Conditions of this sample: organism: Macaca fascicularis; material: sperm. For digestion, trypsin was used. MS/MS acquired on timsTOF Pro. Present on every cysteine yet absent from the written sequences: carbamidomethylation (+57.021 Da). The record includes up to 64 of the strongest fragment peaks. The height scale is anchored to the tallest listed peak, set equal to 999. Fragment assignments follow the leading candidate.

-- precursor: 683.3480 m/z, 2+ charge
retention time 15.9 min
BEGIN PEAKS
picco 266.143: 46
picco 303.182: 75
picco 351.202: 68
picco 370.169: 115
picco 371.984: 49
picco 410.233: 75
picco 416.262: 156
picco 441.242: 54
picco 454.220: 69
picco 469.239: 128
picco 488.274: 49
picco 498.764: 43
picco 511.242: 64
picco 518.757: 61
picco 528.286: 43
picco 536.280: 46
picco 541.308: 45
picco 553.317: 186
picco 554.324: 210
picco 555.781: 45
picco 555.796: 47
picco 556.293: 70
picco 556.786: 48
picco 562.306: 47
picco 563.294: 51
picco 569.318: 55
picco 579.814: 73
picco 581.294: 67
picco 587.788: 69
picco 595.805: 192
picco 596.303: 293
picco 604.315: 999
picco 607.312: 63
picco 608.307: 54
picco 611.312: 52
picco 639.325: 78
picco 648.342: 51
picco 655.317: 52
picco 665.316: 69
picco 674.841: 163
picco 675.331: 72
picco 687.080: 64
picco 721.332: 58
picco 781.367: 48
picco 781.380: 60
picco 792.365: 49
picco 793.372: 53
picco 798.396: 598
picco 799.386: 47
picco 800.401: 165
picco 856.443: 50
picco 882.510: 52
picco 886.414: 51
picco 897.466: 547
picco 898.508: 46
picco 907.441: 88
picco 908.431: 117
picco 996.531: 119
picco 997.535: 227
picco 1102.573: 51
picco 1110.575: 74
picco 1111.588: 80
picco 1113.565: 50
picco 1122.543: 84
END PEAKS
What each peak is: 303.182 y2 | 416.262 y3 | 553.317 y4 | 798.396 y6 | 897.466 y7 | 996.531 y8 | 498.764 y8^2+ | 1110.575 y9 | 555.796 y9^2+ | 604.315 y10^2+ | 370.169 b4 | 469.239 b5 | 596.303 b11^2+ | 536.280 y4-17 | 781.380 y6-17 | 595.805 y10-17^2+ | 639.325 y11-17^2+ | 665.316 b7-17 | 587.788 b11-17^2+ | 441.242 a5 | 674.841 precursor-17^2+ | 655.317 internal PNVVNM | 1111.588 y9 13C
Possible sequences:
1) ASPNVVNMHLQR [near certain]
Elemental formula: C57H96N20O17S
Monoisotopic mass: 1364.6983 Da
Precursor error: -12.3 ppm
Peptide ends: one end was not made by the enzyme